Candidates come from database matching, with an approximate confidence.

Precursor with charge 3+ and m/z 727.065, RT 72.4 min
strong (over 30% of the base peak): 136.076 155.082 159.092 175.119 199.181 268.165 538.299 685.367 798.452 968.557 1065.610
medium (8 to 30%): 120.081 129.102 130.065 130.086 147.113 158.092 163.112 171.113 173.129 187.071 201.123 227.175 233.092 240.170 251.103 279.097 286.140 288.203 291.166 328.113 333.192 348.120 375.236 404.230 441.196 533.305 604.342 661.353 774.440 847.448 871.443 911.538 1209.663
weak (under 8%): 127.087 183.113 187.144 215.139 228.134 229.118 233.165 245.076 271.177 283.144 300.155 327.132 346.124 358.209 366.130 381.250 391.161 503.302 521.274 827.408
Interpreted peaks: F immonium = 120.08; internal PG-CO = 127.09; Y immonium = 136.08; internal PG = 155.08; y1-NH3+ = 158.09; internal LG = 171.11; internal SL-CO = 173.13; y1+ = 175.12; internal SL-H2O = 183.11; internal GE = 187.07; internal TL-CO = 187.14; a2+ = 199.18; internal SL = 201.12; internal TL = 215.14; b2+ = 227.18; internal LN[Deamidated] = 229.12; internal YS-H2O = 233.09; internal N[Deamidated]E = 245.08; internal YS = 251.10; internal PGL = 268.17; y2-NH3+ = 271.18; internal GEV = 286.14; y2+ = 288.20; internal LGE = 300.16; internal N[Deamidated]ET-H2O = 328.11; internal N[Deamidated]ET = 346.12; y3-NH3+ = 358.21; y3+ = 375.24; internal PGLL = 381.25; y4-NH3+ = 521.27; y9++ = 533.31; y4+ = 538.30; y6+ = 798.45; b8+ = 871.44; y7+ = 911.54; y8+ = 968.56; y9+ = 1065.61; y11+ = 1209.66
Candidates, best first:
1. LLN[Deamidated]ETLGEVGSPGLLFYSLR (likely, 70%)
2. LLNETLGEVGSPGLLFYSLR with an M+1 precursor (long shot, 25%)
The extra dalton could be deamidation or an isotope peak.
Protein match: Importin-4 (IPO4, Q8TEX9)
Species: Homo sapiens
Observed mass: 2178.173 Da

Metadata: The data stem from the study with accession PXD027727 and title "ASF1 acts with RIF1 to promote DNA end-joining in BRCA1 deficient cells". The biological material was derived from Homo sapiens. Digestion: trypsin. The instrument in this experiment was Q Exactive HF; ions were fragmented by HCD.